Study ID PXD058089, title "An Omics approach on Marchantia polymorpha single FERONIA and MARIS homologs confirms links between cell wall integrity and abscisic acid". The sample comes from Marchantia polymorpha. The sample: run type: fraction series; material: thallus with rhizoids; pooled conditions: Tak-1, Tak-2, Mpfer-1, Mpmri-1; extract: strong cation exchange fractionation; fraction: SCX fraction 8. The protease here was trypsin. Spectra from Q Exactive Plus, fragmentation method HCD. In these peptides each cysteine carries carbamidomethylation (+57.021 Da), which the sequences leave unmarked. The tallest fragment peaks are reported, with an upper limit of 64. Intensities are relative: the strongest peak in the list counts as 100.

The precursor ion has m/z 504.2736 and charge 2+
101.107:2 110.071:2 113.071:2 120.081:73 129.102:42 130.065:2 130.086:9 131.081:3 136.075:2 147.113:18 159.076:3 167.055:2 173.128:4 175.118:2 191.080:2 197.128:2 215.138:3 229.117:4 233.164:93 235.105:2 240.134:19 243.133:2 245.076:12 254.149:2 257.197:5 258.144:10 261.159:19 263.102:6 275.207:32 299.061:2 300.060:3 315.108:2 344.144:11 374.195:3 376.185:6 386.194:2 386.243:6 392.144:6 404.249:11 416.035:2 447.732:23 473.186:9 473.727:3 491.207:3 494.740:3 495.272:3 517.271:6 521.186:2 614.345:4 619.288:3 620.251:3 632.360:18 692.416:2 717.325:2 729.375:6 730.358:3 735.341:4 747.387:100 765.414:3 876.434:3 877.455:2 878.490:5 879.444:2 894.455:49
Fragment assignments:
y6+	747.387
a2+	233.164
imm(F)	120.081
y7+	894.455
y1-H2O+	129.102
y2+	275.207
y7++	447.732
int. EK-H2O	240.134
b2+	261.159
y1+	147.113
y5+	632.360
int. DE	245.076
y3+	404.249
int. DEV	344.144
int. EK	258.144
int. DEVE	473.186
y1-NH3+	130.086
int. FD	263.102
b3+	376.185
y3-H2O+	386.243
int. FDE	392.144
y6-H2O+	729.375
y2-H2O+	257.197
int. EV	229.117
y5-H2O+	614.345
y6++	374.195
precursor-H2O++	495.272
y6-NH3+	730.358
imm(K)	101.107
int. FD-CO	235.105
Best candidate: LFDEVEKK
Confidence in the match: very high, 99%
Runners-up: none close
Molecular formula: C46H74N10O15
Calculated monoisotopic mass: 1006.5335 Da
Precursor mass error: -0.9 ppm
Explained intensity: 87%
Backbone bonds with an ion: 6 of 7
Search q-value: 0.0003
Source protein: Adenosine 5'-phosphosulfate reductase (AXG93_960s1440, A0A176VIG3)
Protein positions: 135-142
Taxon: Marchantia polymorpha
Measured neutral mass: 1006.533 Da